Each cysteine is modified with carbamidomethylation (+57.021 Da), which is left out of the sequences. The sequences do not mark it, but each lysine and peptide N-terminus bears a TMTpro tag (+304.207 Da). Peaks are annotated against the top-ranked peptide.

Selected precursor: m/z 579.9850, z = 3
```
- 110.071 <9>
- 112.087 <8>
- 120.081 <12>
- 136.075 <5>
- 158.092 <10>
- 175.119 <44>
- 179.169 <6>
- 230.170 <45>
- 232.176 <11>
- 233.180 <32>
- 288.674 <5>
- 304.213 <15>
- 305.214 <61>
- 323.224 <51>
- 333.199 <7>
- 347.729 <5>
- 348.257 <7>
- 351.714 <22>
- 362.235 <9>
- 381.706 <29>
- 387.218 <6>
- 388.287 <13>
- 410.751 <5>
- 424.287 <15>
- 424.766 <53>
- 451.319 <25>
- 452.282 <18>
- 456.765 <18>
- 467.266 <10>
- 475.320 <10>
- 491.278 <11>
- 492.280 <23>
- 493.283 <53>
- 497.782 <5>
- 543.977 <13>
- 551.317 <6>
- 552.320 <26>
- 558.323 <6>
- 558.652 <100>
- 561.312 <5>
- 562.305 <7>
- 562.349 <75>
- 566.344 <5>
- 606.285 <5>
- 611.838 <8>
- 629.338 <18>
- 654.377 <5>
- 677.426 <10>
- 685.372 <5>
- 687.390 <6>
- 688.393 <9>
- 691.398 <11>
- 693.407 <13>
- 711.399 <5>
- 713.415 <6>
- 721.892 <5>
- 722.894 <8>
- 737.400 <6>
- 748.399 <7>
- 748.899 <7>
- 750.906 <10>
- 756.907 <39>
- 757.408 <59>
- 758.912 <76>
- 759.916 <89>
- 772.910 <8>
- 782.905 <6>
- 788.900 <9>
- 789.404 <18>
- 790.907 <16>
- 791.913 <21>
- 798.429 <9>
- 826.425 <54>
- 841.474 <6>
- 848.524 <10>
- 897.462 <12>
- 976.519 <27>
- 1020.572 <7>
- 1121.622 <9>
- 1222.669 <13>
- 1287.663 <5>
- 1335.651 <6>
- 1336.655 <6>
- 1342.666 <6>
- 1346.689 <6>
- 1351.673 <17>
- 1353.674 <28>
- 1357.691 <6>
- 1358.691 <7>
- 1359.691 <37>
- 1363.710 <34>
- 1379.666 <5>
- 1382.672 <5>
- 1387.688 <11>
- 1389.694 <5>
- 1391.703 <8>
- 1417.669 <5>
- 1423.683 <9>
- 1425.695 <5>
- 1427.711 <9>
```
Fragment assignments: 175.119 (y(1) +R), 304.213 (y(2)++ +K), 347.729 (y(3)++ +S), 456.765 (y(5)++ +AM(ox)), 452.282 (b(1) +F), 654.377 (b(3) +TT), 711.399 (b(4) +G), 826.425 (b(5) +D), 897.462 (b(6) +A), 158.092 (y(1)-NH3), 677.426 (y(3)-NH3), 848.524 (y(5)-CH4SO), 424.766 (y(5)-CH4SO++), 1020.572 (y(7)-CH4SO), 1121.622 (y(8)-CH4SO), 1222.669 (y(9)-CH4SO), 424.287 (a(1)), 798.429 (a(5)), 558.652 (precursor-CH4SO+++), 112.087 (imm R-NH3), 120.081 (imm F), 305.214 (intact tag)
Matches:
  FTTGDAM(ox)SKR | 90%
Chemical formula: C62[13C]14H126N16[15N]4O23S
Matched intensity: 28%
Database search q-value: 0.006
Protein match: Coactosin-like protein (COTL1, Q14019)
Protein's organism: Homo sapiens
Observed mass: 1736.933 Da
Order taken from the database: none

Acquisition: The origin of the sample is Homo sapiens. The digestion used trypsin. Instrument and fragmentation method: Orbitrap Exploris 480, HCD.